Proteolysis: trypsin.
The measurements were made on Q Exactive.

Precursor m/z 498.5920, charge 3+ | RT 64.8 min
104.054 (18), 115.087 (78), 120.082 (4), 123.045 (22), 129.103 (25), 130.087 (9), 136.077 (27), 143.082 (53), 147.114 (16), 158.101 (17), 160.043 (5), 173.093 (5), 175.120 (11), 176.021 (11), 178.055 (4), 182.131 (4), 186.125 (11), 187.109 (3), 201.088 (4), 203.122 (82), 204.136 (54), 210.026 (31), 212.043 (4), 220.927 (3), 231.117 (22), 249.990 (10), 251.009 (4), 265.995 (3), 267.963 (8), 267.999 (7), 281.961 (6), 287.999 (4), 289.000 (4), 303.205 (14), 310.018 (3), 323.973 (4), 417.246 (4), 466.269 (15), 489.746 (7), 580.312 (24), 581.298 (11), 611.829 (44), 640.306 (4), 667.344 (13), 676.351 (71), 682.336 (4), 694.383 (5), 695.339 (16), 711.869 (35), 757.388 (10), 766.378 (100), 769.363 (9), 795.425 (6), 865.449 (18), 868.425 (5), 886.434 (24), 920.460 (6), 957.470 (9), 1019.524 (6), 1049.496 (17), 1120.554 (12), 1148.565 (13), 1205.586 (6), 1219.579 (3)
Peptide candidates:
* AAEGDRVTIDYVGK (very strong, 99%)
Error: +1.3 ppm
Bond coverage: 10 of 13
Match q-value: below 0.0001
Neutral mass: 1492.754 Da
Order taken from the database: G4-V7
Marked peaks:
104.054 18 unassigned
115.087 78 a2
120.082 4 unassigned
123.045 22 unassigned
129.103 25 y1-H2O
130.087 9 y1-NH3
136.077 27 imm(Y)
143.082 53 b2
147.114 16 y1
158.101 17 unassigned
160.043 5 unassigned
173.093 5 int AE-CO
175.120 11 unassigned
176.021 11 unassigned
178.055 4 unassigned
182.131 4 unassigned
186.125 11 y2-H2O
187.109 3 y2-NH3
201.088 4 int AE
203.122 82 unassigned
204.136 54 y2
210.026 31 unassigned
212.043 4 unassigned
220.927 3 unassigned
231.117 22 unassigned
249.990 10 unassigned
251.009 4 unassigned
265.995 3 unassigned
267.963 8 unassigned
267.999 7 unassigned
281.961 6 unassigned
287.999 4 unassigned
289.000 4 unassigned
303.205 14 y3
310.018 3 unassigned
323.973 4 unassigned
417.246 4 unassigned
466.269 15 y4
489.746 7 unassigned
580.312 24 unassigned
581.298 11 y5
611.829 44 y11++
640.306 4 unassigned
667.344 13 y12-H2O++
676.351 71 y12++
682.336 4 unassigned
694.383 5 y6
695.339 16 unassigned
711.869 35 y13++
757.388 10 unassigned
766.378 100 unassigned
769.363 9 unassigned
795.425 6 y7
865.449 18 unassigned
868.425 5 unassigned
886.434 24 unassigned
920.460 6 unassigned
957.470 9 unassigned
1019.524 6 unassigned
1049.496 17 unassigned
1120.554 12 unassigned
1148.565 13 unassigned
1205.586 6 unassigned
1219.579 3 unassigned